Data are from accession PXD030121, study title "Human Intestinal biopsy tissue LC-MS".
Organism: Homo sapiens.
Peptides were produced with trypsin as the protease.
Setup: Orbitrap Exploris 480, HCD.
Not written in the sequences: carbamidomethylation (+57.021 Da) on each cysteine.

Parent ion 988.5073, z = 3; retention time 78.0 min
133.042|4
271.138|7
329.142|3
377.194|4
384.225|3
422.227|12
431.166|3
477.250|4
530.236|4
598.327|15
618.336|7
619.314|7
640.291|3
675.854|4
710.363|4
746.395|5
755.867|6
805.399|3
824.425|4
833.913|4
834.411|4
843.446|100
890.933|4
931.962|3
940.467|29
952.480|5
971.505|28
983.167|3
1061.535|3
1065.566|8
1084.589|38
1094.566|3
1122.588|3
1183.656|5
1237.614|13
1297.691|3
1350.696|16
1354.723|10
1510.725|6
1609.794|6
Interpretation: DVNLRPEQLGDICVGNVLQPGAGAIMAR (99%)
Modified residues: only the fixed ones
Backbone bonds with an ion: 18 of 27
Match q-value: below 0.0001
From protein: 3-ketoacyl-CoA thiolase, peroxisomal (ACAA1, P09110)
Location: 75-102
Species: Homo sapiens
Labelled peaks:
843.45 → y9+
1084.59 → y11+
940.47 → b17++
971.51 → y10+
1350.70 → b12+
598.33 → b5+
1237.61 → b11+
422.23 → y9++
1354.72 → y14+
1065.57 → b9+
618.34 → y6+
271.14 → int VGN
619.31 → b11++
1510.73 → b13+
1609.79 → b14+
755.87 → b13++
952.48 → b8+
746.40 → y8+
1183.66 → y12+
890.93 → b16++
675.85 → b12++
834.41 → b15++ isotope
377.19 → y3+
824.43 → b7+
133.04 → immonium C(cam)
833.91 → b15++
805.40 → b14++
431.17 → int CVGN
1122.59 → b10+
384.23 → int GNVL
329.14 → b3+
1297.69 → y13+
640.29 → int PEQLGD
931.96 → b17-NH3++
1061.54 → y21-H2O++